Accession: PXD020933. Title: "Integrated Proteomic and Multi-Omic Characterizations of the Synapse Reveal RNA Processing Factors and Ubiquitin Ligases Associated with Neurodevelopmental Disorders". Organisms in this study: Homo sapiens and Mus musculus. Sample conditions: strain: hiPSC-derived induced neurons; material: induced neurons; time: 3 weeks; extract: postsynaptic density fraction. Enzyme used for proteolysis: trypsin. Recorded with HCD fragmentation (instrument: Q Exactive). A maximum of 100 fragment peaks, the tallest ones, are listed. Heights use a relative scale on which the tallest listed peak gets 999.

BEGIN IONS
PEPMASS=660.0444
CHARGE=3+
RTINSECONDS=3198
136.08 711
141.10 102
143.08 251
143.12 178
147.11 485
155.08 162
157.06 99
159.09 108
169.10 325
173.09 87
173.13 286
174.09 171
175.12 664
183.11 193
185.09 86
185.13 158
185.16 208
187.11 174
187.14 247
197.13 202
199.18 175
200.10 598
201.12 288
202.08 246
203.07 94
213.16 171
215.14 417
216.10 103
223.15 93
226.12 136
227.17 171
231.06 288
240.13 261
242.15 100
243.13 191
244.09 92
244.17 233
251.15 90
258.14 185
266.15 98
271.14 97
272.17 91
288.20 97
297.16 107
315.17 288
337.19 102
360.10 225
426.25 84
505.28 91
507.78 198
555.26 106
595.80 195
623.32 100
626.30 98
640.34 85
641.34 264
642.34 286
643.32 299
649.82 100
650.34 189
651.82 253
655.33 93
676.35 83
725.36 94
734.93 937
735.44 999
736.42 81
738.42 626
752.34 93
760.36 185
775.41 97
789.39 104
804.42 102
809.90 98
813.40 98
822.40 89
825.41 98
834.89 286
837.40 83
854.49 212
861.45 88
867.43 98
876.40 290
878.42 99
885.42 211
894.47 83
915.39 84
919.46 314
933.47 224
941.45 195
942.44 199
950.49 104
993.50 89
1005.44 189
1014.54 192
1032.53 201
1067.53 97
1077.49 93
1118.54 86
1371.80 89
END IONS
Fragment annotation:
147.11,y1
738.42,y7
426.25,y8^2
1371.80,y14
734.93,y15^2
854.49,y18^2
143.08,b2
200.10,b3
271.14,b4
775.41,b10
1014.54,b13
187.11,y3-NH3^2
735.44,y15^2 iso1
Proposed peptides:
* AAGAPAAPPAPAALLPGPPKDK - good
PTMs: none
Formula: C91H148N24O25
Theoretical neutral mass: 1977.1047 Da
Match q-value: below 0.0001
Protein's organism: Homo sapiens